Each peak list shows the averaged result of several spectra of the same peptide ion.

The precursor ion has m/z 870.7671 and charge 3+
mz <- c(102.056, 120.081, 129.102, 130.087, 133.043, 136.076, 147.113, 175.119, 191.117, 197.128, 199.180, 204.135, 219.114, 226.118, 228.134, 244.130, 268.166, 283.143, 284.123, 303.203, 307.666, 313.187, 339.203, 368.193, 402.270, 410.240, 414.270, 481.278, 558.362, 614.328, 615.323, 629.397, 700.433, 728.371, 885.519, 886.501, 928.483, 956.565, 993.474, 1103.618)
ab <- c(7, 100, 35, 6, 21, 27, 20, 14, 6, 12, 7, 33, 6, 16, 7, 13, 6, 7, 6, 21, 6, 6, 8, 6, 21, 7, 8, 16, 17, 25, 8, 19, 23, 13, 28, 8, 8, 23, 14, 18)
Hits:
1) AATLAAGN[Deamidated]SLEEAC[Carbamidomethyl]FFANAAAGVVVGK, good, 90%
Mods: deamidation on N8 and carbamidomethylation on C14
Bond coverage: 11 of 26
Source protein: Bifunctional protein HldE (hldE, P76658)
Peaks accounted for:
102.056: imm E
120.081: imm F
129.102: y1-H2O
130.087: y1-NH3
133.043: imm C(cam)
147.113: y1
191.117: internal-FA-CO
204.135: y2
219.114: internal-FA
226.118: b3-H2O
228.134: internal-AGV
244.130: b3
303.203: y3
313.187: internal-LAAG
339.203: b4-H2O
402.270: y4
410.240: b5-H2O
481.278: b6-H2O
558.362: y6
629.397: y7
700.433: y8
885.519: y10
956.565: y11
1103.618: y12

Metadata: The sample under study is from Escherichia coli. Fragmentation | HCD.